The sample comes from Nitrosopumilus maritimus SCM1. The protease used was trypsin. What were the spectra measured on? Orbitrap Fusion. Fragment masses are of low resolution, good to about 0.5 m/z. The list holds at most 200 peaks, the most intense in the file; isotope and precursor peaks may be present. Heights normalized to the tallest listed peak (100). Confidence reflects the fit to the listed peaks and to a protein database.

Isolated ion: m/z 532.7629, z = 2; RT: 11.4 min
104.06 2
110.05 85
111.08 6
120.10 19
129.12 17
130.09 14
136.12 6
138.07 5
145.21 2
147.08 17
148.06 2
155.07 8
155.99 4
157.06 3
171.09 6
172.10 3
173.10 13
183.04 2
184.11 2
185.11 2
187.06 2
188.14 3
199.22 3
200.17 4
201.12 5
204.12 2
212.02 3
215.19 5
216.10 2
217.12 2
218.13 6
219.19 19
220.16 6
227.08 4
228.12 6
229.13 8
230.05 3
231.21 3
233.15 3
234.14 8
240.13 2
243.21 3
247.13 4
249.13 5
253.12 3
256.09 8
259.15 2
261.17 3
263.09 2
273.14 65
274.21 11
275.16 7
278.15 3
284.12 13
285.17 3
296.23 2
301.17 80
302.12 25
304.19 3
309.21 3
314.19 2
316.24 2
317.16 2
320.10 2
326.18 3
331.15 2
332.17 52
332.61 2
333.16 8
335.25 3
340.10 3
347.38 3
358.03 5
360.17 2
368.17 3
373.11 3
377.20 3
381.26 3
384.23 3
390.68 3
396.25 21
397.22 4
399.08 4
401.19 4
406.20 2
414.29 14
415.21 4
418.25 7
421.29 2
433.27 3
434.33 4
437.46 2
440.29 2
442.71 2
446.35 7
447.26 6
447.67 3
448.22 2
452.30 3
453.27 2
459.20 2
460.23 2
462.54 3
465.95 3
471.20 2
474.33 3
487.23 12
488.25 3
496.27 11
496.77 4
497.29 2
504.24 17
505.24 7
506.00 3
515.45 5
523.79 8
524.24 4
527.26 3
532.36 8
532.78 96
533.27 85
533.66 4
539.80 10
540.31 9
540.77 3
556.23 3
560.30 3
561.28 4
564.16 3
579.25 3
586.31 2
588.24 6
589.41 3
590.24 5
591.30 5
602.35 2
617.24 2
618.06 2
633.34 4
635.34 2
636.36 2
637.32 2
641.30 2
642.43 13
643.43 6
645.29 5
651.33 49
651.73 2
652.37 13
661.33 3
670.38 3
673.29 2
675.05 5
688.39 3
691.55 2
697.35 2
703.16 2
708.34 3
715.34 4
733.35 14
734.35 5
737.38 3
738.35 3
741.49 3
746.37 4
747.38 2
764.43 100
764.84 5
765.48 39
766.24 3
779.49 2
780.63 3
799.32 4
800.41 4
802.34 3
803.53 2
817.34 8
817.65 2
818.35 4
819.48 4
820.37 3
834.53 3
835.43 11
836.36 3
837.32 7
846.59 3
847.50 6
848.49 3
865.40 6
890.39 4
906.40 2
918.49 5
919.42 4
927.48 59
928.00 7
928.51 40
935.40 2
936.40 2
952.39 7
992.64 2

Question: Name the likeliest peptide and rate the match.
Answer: HYIFGDGGAK
Estimated probability: 99%
Alternatives: n/a

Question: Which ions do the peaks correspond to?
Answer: imm. F (120.10) | y1-H2O (129.12) | imm. Y (136.12) | y1 (147.08) | y2 (218.13) | a2 (273.14) | b2-NH3 (284.12) | b2 (301.17) | y4 (332.17) | b3-H2O (396.25) | b3-H2O isotope (397.22) | b3 (414.29) | b3 isotope (415.21) | y6-NH3 (487.23) | y6-NH3 isotope (488.25) | y6 (504.24) | y6 isotope (505.24) | b4 (561.28) | y7-H2O (633.34) | y7 (651.33) | b6-H2O (715.34) | b6 (733.35) | b6 isotope (734.35) | y8 (764.43) | b9 (918.49) | y9 (927.48)

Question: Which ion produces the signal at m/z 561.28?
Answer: Assignment for m/z 561.28: b4, i.e. the first 4 residues (HYIF), charge 1+.

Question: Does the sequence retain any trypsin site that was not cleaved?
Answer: No missed cleavages.

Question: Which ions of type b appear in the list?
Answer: b2, b3, b4, b6 and b9.